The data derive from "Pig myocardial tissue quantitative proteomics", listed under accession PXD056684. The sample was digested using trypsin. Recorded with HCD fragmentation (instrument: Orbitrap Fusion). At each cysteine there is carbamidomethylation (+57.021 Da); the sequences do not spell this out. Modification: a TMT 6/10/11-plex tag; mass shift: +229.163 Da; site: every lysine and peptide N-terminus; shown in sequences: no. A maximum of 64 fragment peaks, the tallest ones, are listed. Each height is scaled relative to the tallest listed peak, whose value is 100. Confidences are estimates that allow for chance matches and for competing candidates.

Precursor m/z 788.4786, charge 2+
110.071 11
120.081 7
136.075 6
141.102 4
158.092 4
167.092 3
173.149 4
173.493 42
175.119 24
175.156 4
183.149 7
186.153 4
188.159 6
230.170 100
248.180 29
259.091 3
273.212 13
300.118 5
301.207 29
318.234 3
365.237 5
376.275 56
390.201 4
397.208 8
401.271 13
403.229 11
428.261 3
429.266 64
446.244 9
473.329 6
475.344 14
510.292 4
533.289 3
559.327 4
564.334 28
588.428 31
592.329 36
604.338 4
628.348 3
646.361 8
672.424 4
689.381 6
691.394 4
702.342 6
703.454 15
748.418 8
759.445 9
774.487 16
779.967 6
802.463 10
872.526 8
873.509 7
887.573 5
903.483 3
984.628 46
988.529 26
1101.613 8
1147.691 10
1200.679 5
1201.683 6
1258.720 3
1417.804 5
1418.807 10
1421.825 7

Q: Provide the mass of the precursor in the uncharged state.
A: (m/z − 1.00728) × 2 = 1574.943 Da.

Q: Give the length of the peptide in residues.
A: Peptide length = 10 residues.

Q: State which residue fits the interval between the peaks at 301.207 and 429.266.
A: Taking the difference yields 128.059, in agreement with glutamine (Q), residue mass 128.059.

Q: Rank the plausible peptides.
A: AQYPIADLVK
Probability: 0.99

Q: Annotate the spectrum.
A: {"immonium Y": 136.075, "intact tag": 230.170, "a1": 273.212, "b1": 301.207, "y1": 376.275, "PIAD internal": 397.208, "a2": 401.271, "b2": 429.266, "y2": 475.344, "PIADL internal": 510.292, "a3": 564.334, "y3": 588.428, "b3": 592.329, "b4": 689.381, "y4": 703.454, "y5": 774.487, "prec-NH3^2": 779.967, "b5": 802.463, "b6": 873.509, "y6": 887.573, "y7": 984.628, "b7": 988.529, "b8": 1101.613, "y8": 1147.691, "b9": 1200.679, "b9 13C": 1201.683, "y9-NH3": 1258.720}

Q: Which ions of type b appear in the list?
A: b1, b2, b3, b4, b5, b6, b7, b8 and b9.

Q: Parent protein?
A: NAD(P) transhydrogenase, mitochondrial (NNT, A0A8D0XT88), residues 967 to 976 (not unique: other genes encoding it, 2).

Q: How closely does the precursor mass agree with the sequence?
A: The expected m/z is 788.4792, making the error -0.7 ppm.